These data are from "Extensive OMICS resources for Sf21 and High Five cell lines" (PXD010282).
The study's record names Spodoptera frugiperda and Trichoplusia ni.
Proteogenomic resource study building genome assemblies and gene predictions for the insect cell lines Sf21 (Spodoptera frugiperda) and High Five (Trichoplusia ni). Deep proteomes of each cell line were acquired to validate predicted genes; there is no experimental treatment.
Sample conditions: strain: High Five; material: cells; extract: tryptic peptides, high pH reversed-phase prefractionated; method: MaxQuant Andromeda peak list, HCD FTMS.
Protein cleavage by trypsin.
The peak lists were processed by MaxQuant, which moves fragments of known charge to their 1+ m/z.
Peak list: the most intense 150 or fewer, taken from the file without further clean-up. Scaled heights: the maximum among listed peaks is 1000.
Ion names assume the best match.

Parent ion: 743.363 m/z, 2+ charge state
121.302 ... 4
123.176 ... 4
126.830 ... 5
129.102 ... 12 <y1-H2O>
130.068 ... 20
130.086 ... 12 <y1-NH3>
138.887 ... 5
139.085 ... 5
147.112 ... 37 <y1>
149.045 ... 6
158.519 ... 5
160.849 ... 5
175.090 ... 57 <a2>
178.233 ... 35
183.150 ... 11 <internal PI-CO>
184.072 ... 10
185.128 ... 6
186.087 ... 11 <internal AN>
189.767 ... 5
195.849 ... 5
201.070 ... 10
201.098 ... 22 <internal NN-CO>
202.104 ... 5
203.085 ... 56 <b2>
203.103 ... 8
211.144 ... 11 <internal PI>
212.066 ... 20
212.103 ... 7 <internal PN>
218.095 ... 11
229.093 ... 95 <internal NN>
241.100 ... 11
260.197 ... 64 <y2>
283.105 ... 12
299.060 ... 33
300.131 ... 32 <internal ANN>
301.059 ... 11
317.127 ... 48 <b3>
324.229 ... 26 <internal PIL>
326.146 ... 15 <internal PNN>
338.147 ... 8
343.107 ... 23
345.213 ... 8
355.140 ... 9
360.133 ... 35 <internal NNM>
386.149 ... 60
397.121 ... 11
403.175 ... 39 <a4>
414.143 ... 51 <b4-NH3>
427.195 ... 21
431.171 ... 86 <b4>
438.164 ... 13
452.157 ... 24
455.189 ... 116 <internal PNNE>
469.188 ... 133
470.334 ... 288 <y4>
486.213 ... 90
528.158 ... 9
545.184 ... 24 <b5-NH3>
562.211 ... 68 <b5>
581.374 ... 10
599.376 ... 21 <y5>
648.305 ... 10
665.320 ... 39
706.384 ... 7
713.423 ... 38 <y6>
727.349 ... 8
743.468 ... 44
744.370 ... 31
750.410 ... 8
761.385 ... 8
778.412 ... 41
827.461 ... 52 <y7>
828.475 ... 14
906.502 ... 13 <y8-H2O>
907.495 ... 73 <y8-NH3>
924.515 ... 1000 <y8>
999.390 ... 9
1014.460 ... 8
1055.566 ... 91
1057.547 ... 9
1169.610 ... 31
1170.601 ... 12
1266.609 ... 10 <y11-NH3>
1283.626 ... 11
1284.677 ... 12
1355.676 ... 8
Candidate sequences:
1. MANNMPNNEPILK [0.99]
Modifications: none
Formula: C62H104N18O20S2
Theoretical neutral mass: 1484.7116 Da
Share of listed intensity explained: 70%
Cleavages seen: 10 of 12
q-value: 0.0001
Protein's organism: Trichoplusia ni
Residues whose order the peaks leave open: M1-A2, P10-I11